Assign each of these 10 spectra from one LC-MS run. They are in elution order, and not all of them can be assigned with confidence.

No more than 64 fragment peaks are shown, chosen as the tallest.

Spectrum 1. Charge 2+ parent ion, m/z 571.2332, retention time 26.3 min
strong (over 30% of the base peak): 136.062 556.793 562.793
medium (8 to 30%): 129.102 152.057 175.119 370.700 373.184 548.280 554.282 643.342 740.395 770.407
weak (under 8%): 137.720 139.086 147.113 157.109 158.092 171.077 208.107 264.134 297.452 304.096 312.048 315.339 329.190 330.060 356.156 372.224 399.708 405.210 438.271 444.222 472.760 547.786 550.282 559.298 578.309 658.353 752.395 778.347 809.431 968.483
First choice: M[Oxidation]SS[Phospho]PPSSPQK
Probability: 80%
Other contenders: M[Oxidation]S[Phospho]SPPSSPQK 10%
Localization is not certain.
Protein: Fibronectin type-III domain-containing protein 3A (FNDC3A, Q9Y2H6); Organism: Homo sapiens
Peaks accounted for, taking the likeliest candidate: 147.113 -> y1, 372.224 -> y3, 643.342 -> y6, 740.395 -> y7, 370.700 -> y7++, 129.102 -> y1-H2O, 405.210 -> y8-H3PO4++, 171.077 -> b2-CH4SO, 304.096 -> b3-H3PO4

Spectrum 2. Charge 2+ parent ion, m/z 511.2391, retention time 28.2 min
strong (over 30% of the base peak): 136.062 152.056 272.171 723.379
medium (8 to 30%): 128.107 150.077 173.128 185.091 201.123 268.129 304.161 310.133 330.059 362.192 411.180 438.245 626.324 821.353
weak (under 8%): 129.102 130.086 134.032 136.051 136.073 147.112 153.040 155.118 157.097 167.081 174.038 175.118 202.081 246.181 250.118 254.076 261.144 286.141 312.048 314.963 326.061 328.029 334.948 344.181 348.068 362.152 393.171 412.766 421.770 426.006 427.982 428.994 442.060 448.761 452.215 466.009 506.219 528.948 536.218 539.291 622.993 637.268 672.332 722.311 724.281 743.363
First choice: VTPSTPS[Phospho]PR
Probability: 99%
Backbone bonds with an ion: 5 of 8; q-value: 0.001; Protein: Runt-related transcription factor 3 (RUNX3, Q13761); Organism: Homo sapiens
Peaks accounted for: 175.118 -> y1, 272.171 -> y2, 536.218 -> y4, 637.268 -> y5, 821.353 -> y7, 411.180 -> y7++, 201.123 -> b2, 438.245 -> y4-H3PO4, 539.291 -> y5-H3PO4, 310.133 -> y5-H2O++, 626.324 -> y6-H3PO4, 723.379 -> y7-H3PO4, 362.192 -> y7-H3PO4++, 173.128 -> a2, 268.129 -> TPS-H2O internal, 286.141 -> TPS internal

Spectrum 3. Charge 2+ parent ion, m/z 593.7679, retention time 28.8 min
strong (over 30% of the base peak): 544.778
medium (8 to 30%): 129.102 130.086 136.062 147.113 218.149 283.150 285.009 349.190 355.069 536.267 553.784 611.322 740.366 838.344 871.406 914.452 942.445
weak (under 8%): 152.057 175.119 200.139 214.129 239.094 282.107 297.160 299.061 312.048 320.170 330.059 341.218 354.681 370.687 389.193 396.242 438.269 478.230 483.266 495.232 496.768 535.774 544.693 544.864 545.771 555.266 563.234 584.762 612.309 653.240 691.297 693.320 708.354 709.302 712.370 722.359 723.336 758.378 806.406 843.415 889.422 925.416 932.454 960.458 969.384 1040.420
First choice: RGS[Phospho]LSQEMAK
Probability: 99%
Backbone bonds with an ion: 7 of 9; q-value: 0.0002; Protein: Biorientation of chromosomes in cell division protein 1-like 1 (BOD1L1, Q8NFC6); Organism: Homo sapiens
Peaks accounted for: 147.113 -> y1, 218.149 -> y2, 349.190 -> y3, 478.230 -> y4, 693.320 -> y6, 806.406 -> y7, 214.129 -> b2, 709.302 -> b6, 838.344 -> b7, 969.384 -> b8, 1040.420 -> b9, 129.102 -> y1-H2O, 130.086 -> y1-NH3, 200.139 -> y2-H2O, 932.454 -> y9-H3PO4, 283.150 -> b3-H3PO4, 483.266 -> b5-H3PO4, 563.234 -> b5-H2O, 611.322 -> b6-H3PO4, 691.297 -> b6-H2O, 740.366 -> b7-H3PO4, 370.687 -> b7-H3PO4++, 871.406 -> b8-H3PO4, 942.445 -> b9-H3PO4, 544.778 -> p-H3PO4++, 584.762 -> p-H2O++

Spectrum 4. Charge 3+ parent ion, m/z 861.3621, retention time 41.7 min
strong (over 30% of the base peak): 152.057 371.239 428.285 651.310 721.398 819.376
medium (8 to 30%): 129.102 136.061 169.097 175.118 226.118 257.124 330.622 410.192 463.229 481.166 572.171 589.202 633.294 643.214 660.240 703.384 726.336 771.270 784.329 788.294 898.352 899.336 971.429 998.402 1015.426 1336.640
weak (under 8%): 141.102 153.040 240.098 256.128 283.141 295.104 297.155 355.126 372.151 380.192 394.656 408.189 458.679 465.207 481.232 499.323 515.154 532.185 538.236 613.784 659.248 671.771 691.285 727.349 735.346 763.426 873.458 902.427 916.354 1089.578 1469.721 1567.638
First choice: QENC[Carbamidomethyl]GAQQVPAGPGT[Phospho]STPPSS[Phospho]PVR
Probability: 35%
Other contenders: QENC[Carbamidomethyl]GAQQVPAGPGTST[Phospho]PPSS[Phospho]PVR 30%; QENC[Carbamidomethyl]GAQQVPAGPGTS[Phospho]TPPSS[Phospho]PVR 30%
Localization is not certain.
Protein: tRNA-dihydrouridine(47) synthase [NAD(P)(+)]-like (DUS3L, Q96G46); Organism: Homo sapiens
Peaks accounted for, taking the likeliest candidate: 175.118 -> y1, 371.239 -> y3, 538.236 -> y4, 819.376 -> y7, 410.192 -> y7++, 671.771 -> y12++, 1567.638 -> y15, 784.329 -> y15++, 372.151 -> b3, 532.185 -> b4, 589.202 -> b5, 660.240 -> b6, 788.294 -> b7, 916.354 -> b8, 1015.426 -> b9, 721.398 -> y7-H3PO4, 691.285 -> y13-H2O++, 735.346 -> y15-H3PO4++, 240.098 -> b2-H2O, 355.126 -> b3-NH3, 515.154 -> b4-NH3, 572.171 -> b5-NH3, 643.214 -> b6-NH3, 771.270 -> b7-NH3, 898.352 -> b8-H2O, 899.336 -> b8-NH3, 998.402 -> b9-NH3, 141.102 -> PA-CO internal, 169.097 -> PA internal, 226.118 -> PAG internal, 257.124 -> QQ internal, 283.141 -> AGPG internal, 380.192 -> PAGPG internal

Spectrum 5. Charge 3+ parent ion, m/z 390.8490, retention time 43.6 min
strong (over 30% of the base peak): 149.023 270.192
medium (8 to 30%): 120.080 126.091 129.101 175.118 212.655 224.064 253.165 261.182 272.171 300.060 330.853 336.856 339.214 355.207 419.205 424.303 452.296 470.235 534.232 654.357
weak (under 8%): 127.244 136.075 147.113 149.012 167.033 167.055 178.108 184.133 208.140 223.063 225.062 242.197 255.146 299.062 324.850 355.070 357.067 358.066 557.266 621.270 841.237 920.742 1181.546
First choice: RIS[Phospho]LSDM[Oxidation]PR
Probability: 95%
Backbone bonds with an ion: 6 of 8; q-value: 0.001; Protein: MYND-type zinc finger-containing chromatin reader ZMYND8 (ZMYND8, Q9ULU4); Organism: Homo sapiens
Peaks accounted for: 175.118 -> y1, 272.171 -> y2, 419.205 -> y3, 534.232 -> y4, 621.270 -> y5, 270.192 -> b2, 255.146 -> y2-NH3, 355.207 -> y3-CH4SO, 470.235 -> y4-CH4SO, 557.266 -> y5-CH4SO, 253.165 -> b2-NH3, 339.214 -> b3-H3PO4, 452.296 -> b4-H3PO4, 654.357 -> b6-H3PO4, 242.197 -> a2

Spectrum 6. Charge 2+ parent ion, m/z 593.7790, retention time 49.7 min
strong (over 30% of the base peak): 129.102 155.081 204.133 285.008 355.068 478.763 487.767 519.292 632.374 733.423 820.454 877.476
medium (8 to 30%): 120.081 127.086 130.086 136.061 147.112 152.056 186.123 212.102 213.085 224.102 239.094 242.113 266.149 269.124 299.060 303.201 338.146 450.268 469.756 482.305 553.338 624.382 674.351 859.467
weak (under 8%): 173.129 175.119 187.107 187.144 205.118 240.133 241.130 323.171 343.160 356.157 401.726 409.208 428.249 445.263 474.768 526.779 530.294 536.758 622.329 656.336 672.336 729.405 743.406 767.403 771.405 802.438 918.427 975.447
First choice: GGPGSTLS[Phospho]FVGK
Probability: 98%
Backbone bonds with an ion: 8 of 11; Protein: Telomerase RNA component interacting RNase (TRIR, Q9BQ61); Organism: Homo sapiens
Peaks accounted for: 147.112 -> y1, 204.133 -> y2, 303.201 -> y3, 450.268 -> y4, 918.427 -> y8, 975.447 -> y9, 536.758 -> y10++, 212.102 -> b3, 269.124 -> b4, 356.157 -> b5, 129.102 -> y1-H2O, 130.086 -> y1-NH3, 186.123 -> y2-H2O, 187.107 -> y2-NH3, 519.292 -> y5-H3PO4, 632.374 -> y6-H3PO4, 733.423 -> y7-H3PO4, 820.454 -> y8-H3PO4, 877.476 -> y9-H3PO4, 487.767 -> y10-H3PO4++, 338.146 -> b5-H2O, 241.130 -> a4, 127.086 -> GP-CO internal, 155.081 -> GP internal, 224.102 -> PGS-H2O internal, 242.113 -> PGS internal, 343.160 -> PGST internal, 120.081 -> F immonium

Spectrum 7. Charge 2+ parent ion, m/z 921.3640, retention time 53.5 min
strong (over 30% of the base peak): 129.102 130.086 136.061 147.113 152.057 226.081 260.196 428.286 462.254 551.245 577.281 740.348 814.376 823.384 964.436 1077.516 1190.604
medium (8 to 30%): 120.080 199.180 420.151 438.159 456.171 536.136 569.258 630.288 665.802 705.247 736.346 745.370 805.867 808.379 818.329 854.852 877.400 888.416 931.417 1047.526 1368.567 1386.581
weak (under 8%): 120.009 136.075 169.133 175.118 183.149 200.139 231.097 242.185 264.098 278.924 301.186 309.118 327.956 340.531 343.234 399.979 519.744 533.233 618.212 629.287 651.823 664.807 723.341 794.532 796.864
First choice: S[Phospho]SS[Phospho]TELLSHYDSDIK
Probability: 35%
Other contenders: SS[Phospho]S[Phospho]TELLSHYDSDIK 25%; S[Phospho]SST[Phospho]ELLSHYDSDIK 10%; S[Phospho]S[Phospho]STELLSHYDSDIK 10%
Localization is not certain.
Protein: Rho GTPase-activating protein 15 (ARHGAP15, Q53QZ3); Organism: Homo sapiens
Peaks accounted for, taking the likeliest candidate: 147.113 -> y1, 260.196 -> y2, 462.254 -> y4, 577.281 -> y5, 740.348 -> y6, 877.400 -> y7, 964.436 -> y8, 1077.516 -> y9, 1190.604 -> y10, 129.102 -> y1-H2O, 130.086 -> y1-NH3, 242.185 -> y2-H2O, 745.370 -> y13-H3PO4++, 231.097 -> TE internal, 136.075 -> Y immonium

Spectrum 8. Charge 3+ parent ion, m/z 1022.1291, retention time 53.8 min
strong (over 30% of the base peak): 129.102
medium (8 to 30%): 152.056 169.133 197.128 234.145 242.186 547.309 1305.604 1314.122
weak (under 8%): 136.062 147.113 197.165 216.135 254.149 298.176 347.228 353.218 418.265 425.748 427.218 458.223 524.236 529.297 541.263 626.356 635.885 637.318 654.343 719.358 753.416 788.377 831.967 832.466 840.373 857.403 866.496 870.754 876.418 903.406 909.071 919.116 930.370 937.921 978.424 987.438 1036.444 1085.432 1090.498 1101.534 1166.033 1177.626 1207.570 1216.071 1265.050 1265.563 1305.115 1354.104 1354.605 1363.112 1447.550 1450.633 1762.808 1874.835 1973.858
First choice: IKPVTENLVLSSHTGFC[Carbamidomethyl]QS[Phospho]S[Phospho]GDEALSK
Probability: 55%
Other contenders: IKPVTENLVLSS[Phospho]HTGFC[Carbamidomethyl]QSS[Phospho]GDEALSK 10%; IKPVTENLVLS[Phospho]SHTGFC[Carbamidomethyl]QSS[Phospho]GDEALSK 10%; IKPVTENLVLSSHT[Phospho]GFC[Carbamidomethyl]QSS[Phospho]GDEALSK 5%
Localization is not certain.
Peaks accounted for, taking the likeliest candidate: 147.113 -> y1, 234.145 -> y2, 347.228 -> y3, 418.265 -> y4, 547.309 -> y5, 719.358 -> y7, 1085.432 -> y19++, 242.186 -> b2, 129.102 -> y1-H2O, 216.135 -> y2-H2O, 529.297 -> y5-H2O, 788.377 -> y8-H3PO4, 1447.550 -> y13-H3PO4, 930.370 -> y17-H3PO4++, 1036.444 -> y19-H3PO4++, 1265.050 -> y23-H3PO4++, 1363.112 -> y25-H3PO4++, 1450.633 -> b26-H2O++, 298.176 -> PVT internal, 427.218 -> PVTE internal, 458.223 -> TENL internal, 541.263 -> PVTEN internal, 654.343 -> PVTENL internal, 1265.563 -> y23-H3PO4++ isotope

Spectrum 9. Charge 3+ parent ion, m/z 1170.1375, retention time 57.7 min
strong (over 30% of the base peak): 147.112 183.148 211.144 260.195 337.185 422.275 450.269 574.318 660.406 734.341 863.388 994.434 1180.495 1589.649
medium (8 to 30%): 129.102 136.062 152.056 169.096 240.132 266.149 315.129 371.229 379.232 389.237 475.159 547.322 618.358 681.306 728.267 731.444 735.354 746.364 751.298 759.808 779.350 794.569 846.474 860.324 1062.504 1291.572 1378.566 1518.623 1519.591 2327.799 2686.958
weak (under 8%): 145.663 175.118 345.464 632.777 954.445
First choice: LPPAAPIADSENNNSTMAS[Phospho]AS[Phospho]EGEMEC[Carbamidomethyl]GQELK
Probability: 60%
Other contenders: LPPAAPIADSENNNST[Phospho]MASAS[Phospho]EGEMEC[Carbamidomethyl]GQELK 10%; LPPAAPIADSENNNS[Phospho]TMASAS[Phospho]EGEMEC[Carbamidomethyl]GQELK 10%; LPPAAPIADS[Phospho]ENNNSTMASAS[Phospho]EGEMEC[Carbamidomethyl]GQELK 10%
Localization is not certain.
Protein: E3 ubiquitin-protein ligase RNF213 (RNF213, Q63HN8); Organism: Homo sapiens
Peaks accounted for, taking the likeliest candidate: 147.112 -> y1, 260.195 -> y2, 389.237 -> y3, 574.318 -> y5, 734.341 -> y6, 863.388 -> y7, 994.434 -> y8, 1180.495 -> y10, 211.144 -> b2, 379.232 -> b4, 450.269 -> b5, 547.322 -> b6, 660.406 -> b7, 731.444 -> b8, 846.474 -> b9, 129.102 -> y1-H2O, 371.229 -> y3-H2O, 1378.566 -> y12-H3PO4, 183.148 -> a2, 422.275 -> a5, 169.096 -> PA internal, 240.132 -> PAA internal, 266.149 -> PPA internal, 315.129 -> GQE internal, 337.185 -> PPAA internal, 475.159 -> EC[Carbamidomethyl]GQ internal

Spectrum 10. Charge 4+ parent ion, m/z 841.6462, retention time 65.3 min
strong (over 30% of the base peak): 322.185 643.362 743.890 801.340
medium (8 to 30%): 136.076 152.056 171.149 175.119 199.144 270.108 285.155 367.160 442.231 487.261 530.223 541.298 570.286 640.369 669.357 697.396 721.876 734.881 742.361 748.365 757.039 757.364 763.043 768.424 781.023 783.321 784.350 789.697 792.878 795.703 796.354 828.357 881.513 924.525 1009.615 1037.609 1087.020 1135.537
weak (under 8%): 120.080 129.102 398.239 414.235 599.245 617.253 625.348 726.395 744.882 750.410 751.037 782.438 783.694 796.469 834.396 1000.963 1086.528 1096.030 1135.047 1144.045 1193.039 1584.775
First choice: no confident match

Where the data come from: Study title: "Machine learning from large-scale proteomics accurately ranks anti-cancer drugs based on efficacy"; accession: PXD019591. The material is from Homo sapiens. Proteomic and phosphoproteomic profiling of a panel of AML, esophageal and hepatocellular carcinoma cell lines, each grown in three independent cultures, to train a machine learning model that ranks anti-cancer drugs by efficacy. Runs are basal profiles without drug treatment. Sample details: material: cancer cell line. Protease: trypsin. Spectra from Q Exactive Plus, fragmentation method HCD.